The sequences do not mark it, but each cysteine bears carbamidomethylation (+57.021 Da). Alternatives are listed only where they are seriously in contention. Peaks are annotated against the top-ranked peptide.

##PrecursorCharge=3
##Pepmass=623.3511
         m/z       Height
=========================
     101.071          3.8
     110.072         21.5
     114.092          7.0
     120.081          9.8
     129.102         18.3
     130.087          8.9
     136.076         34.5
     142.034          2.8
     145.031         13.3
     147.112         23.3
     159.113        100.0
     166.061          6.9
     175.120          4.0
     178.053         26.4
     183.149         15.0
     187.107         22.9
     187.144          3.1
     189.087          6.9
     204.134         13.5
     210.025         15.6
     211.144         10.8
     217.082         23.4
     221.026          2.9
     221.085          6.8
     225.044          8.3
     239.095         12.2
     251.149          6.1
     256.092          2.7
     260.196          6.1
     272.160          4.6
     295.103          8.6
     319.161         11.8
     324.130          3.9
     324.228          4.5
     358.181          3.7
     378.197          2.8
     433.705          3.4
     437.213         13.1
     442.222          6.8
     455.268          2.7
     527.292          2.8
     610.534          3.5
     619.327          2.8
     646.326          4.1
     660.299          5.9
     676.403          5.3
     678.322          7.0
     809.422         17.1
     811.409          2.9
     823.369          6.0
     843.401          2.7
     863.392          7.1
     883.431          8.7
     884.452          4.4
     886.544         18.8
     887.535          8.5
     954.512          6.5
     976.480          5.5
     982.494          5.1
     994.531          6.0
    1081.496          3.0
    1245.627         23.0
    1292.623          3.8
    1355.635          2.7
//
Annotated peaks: 147.11 is y1, 676.40 is y6, 886.54 is y8, 527.29 is b4, 378.20 is b6²⁺, 883.43 is b7, 442.22 is b7²⁺, 982.49 is b8, 129.10 is y1-H2O, 130.09 is y1-NH3, 433.71 is b7-NH3²⁺, 954.51 is a8, 101.07 is Imm-Q
Best hit: LREQNNQVPIIMLTAK
Confidence in the match: probable, 90%
Competing matches: none
PTMs: none
Chemical formula: C81H142N24O24S
Intensity explained: 17%
Observed mass: 1867.031 Da
Stretches of unproven order: L1-Q4, P9-I10, I11-A15

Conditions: Enzyme: trypsin. Spectra were acquired on Orbitrap Fusion. The peak lists were processed by MaxQuant, which moves fragments of known charge to their 1+ m/z.